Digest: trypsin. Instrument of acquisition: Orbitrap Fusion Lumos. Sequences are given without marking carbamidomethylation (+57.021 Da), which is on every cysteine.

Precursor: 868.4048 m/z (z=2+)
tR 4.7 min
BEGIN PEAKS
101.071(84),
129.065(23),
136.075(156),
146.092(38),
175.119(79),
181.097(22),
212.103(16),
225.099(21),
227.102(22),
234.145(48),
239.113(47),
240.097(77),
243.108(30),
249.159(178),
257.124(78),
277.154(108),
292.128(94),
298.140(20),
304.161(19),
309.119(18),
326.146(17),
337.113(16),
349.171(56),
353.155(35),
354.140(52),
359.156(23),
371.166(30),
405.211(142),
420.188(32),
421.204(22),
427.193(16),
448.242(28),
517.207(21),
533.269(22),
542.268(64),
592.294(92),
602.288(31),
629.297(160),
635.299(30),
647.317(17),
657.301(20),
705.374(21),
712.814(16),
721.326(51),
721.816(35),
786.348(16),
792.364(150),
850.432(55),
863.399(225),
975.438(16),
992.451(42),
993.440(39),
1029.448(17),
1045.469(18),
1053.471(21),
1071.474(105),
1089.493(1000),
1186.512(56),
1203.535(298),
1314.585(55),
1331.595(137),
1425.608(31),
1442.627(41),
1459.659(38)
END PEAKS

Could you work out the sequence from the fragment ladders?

The neutral mass calculated from the precursor m/z 868.4048 and charge 2+ is 1734.795 Da.

In the y series, reading runs from the C-terminus and begins at water plus a proton (19.018):
y1 175.119: +156.101 = R
y2 304.161: +129.042 = E
y4 542.268: +238.107 = a gap that may be H + T (this step gives no order)
y5 629.297: +87.029 = S
y6 792.364: +163.067 = Y
y7 863.399: +71.035 = A
y8 992.451: +129.052 = E
y9 1089.493: +97.042 = P
y10 1203.535: +114.042 = N
y12 1459.659: +256.124 = possibly Q + Q
Spacing between the final y ion and MH+: 276.14 = a gap that may be L/I + Y (this step gives no order)

The b series is read from the N-terminus and starts from a proton (1.007):
b2 277.154: +276.147 = a gap that may be L/I + Y (this step gives no order)
b3 405.211: +128.057 = Q
b4 533.269: +128.058 = Q
b5 647.317: +114.048 = N
b? 1331.595: +684.278 = an unassigned stretch
Last b ion to whole peptide (MH+, less water): 386.20 = an unassigned stretch

Across the two ladders, b 1331.595 to the complement of y 542.268: 137.05 = H
Across the two ladders, b 1331.595 to the complement of y 304.161: 101.05 = T

Partial sequence: [276.147]QQNPEAYSHTER.

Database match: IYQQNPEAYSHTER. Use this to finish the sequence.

The gap of 276.147 is IY, calculated 276.147.
The peptide's calculated mass is 1734.796 Da.

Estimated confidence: very strong
Assigned peaks: 1089.493 y9, 1203.535 y10, 863.399 y7, 249.159 a2, 629.297 y5, 136.075 immonium Y, 792.364 y6, 405.211 b3, 1331.595 b11, 277.154 b2, 1071.474 y9-18, 292.128 int YQ, 101.071 immonium Q, 175.119 y1, 257.124 int QQ, 542.268 y4, 1186.512 y10-17, 1314.585 b11-17, 721.326 y12-18(2+), 239.113 int HT, 992.451 y8, 1442.627 y12-17, 1459.659 y12, 721.816 y12-17(2+), 420.188 int YQQ, 371.166 int QQN, 243.108 int QN, 227.102 int PE, 533.269 b4, 225.099 int SH, 298.140 int PEA, 657.301 b11-18(2+), 304.161 y2, 326.146 int SHT, 647.317 b5, 212.103 int NP